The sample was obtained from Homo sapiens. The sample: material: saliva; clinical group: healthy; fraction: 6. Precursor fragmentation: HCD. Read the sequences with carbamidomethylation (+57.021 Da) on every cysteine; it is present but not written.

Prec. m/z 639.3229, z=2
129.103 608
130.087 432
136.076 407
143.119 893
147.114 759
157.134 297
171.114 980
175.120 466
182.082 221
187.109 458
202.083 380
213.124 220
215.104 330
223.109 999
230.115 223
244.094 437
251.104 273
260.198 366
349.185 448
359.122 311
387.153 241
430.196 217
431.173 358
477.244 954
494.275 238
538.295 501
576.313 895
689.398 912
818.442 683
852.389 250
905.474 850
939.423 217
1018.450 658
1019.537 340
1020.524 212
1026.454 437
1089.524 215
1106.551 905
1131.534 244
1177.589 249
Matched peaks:
y(1): 175.12
y(3): 349.19
y(4): 477.24
y(5): 576.31
y(6): 689.40
y(7): 818.44
y(8): 905.47
y(10): 1106.55
y(11): 1177.59
b(2): 171.11
y(10)-NH3: 1089.52
a(2): 143.12
int. SN: 202.08
Possible sequences: {"VASNSELVQSSR selected as M+1": 0.50, "VASN(deam)SELVQSSR": 0.40}